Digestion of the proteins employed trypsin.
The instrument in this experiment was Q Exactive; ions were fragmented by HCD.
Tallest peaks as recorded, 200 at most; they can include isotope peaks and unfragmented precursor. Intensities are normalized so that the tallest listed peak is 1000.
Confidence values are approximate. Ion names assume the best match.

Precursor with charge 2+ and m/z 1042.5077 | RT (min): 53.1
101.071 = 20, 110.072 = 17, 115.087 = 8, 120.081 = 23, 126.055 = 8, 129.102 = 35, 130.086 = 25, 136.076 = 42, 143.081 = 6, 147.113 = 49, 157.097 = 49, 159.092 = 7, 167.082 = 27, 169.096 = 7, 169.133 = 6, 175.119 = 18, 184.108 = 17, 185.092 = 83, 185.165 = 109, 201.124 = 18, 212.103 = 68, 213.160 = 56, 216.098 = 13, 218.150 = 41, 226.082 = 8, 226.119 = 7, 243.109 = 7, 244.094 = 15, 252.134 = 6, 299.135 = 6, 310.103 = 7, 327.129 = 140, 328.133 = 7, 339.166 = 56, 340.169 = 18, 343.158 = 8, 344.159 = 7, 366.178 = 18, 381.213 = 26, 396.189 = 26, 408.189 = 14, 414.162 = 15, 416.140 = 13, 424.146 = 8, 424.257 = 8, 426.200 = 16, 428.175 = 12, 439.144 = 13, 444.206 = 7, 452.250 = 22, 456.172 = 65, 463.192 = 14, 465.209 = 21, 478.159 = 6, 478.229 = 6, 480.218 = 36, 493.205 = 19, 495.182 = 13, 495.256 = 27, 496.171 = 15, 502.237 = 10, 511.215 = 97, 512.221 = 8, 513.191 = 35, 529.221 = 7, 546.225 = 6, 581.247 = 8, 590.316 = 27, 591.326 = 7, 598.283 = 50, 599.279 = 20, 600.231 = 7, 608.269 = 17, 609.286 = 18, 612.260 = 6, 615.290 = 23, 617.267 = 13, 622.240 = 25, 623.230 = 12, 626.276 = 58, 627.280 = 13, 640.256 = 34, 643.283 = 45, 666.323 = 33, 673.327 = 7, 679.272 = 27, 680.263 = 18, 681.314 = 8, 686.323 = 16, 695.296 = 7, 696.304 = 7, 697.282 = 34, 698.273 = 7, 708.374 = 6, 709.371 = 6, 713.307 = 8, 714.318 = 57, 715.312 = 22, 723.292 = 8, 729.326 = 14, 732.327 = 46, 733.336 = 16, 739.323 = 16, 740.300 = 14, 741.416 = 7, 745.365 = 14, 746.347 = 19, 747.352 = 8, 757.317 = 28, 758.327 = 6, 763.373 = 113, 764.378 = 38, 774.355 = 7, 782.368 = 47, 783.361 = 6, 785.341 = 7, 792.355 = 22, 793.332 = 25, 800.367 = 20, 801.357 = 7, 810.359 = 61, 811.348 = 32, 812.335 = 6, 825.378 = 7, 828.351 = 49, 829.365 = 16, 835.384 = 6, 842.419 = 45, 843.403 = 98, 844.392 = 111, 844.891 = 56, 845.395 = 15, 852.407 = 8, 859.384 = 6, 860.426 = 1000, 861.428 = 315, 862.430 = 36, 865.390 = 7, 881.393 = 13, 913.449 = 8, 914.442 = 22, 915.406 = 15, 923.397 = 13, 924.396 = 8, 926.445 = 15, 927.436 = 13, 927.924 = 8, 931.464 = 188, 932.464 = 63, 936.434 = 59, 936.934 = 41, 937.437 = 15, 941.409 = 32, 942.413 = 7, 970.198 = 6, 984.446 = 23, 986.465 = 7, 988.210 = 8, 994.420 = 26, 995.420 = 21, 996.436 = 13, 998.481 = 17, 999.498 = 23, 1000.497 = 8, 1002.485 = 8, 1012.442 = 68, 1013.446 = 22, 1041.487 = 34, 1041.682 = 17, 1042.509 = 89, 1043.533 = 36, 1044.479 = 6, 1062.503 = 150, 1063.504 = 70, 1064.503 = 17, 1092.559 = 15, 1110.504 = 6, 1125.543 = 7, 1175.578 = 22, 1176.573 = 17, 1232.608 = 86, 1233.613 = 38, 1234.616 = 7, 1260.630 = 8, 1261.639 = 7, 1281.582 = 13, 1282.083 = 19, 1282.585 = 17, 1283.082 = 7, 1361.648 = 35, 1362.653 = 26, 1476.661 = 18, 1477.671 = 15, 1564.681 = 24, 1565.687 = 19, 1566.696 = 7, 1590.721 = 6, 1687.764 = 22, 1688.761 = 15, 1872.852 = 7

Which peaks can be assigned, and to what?
y1 +K at 147.113, y2 +A at 218.150, y3 +Y at 381.213, y4 +N at 495.256, y6 +GN at 666.323, y7 +P at 763.373, y8 +P at 860.426, y9 +A at 931.464, y10 +M at 1062.503, y11 +I at 1175.578, y12 +G at 1232.608, y13 +E at 1361.648, y15 +ND at 1590.721, y16 +P at 1687.764, y16++ at 844.392, y18++ +PS at 936.434, b2 +IV at 213.160, b8 at 852.407, y1-H2O at 129.102, y1-NH3 at 130.086, y2-NH3 at 201.124, y4-NH3 at 478.229, y7-NH3 at 746.347, y8-NH3 at 843.403, y9-NH3 at 914.442, y18-H2O++ at 927.436, y18-NH3++ at 927.924, b8-NH3 at 835.384, a2 at 185.165, precursor++ at 1042.509, internal PS-CO at 157.097, internal PS-H2O at 167.082, internal AP at 169.096, internal PN-CO at 184.108, internal PS at 185.092, internal PN at 212.103, internal PPG at 252.134, internal SPN at 299.135, internal PND at 327.129, internal PPGN at 366.178, internal PSPN at 396.189, internal SPND at 414.162, internal NDEG at 416.140, internal PNDE at 456.172, internal NNYA at 463.192, internal PPGNN at 480.218, internal PSPND at 511.215, internal PNDEG at 513.191, internal PGNNYA at 617.267, internal PNDEGI at 626.276, internal PSPNDE at 640.256, internal PPGNNY at 643.283, immonium Y at 136.076, internal PND M+1 at 328.133, internal PSPND M+1 at 512.221, internal PNDEGI M+1 at 627.280, y7-NH3 M+1 at 747.352, y7 M+1 at 764.378, y16++ M+1 at 844.891, y16++ M+2 at 845.395, y8 M+1 at 861.428, y8 M+2 at 862.430, y9 M+1 at 932.464, y18++ M+1 at 936.934, y18++ M+2 at 937.437, y10 M+1 at 1063.504, y10 M+2 at 1064.503, y11 M+1 at 1176.573, y12 M+1 at 1233.613, y12 M+2 at 1234.616, y13 M+1 at 1362.653, y16 M+1 at 1688.761

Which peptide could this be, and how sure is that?
IVPSPNDEGIMAPPGNNYAK
Est. probability: 0.99

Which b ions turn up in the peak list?
b2 and b8.

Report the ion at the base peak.
At m/z 860.426: y8, corresponding to the last 8 residues (PPGNNYAK), charge 1+.

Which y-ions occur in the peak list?
y1, y2, y3, y4, y6, y7, y8, y9, y10, y11, y12, y13, y15, y16 and y18.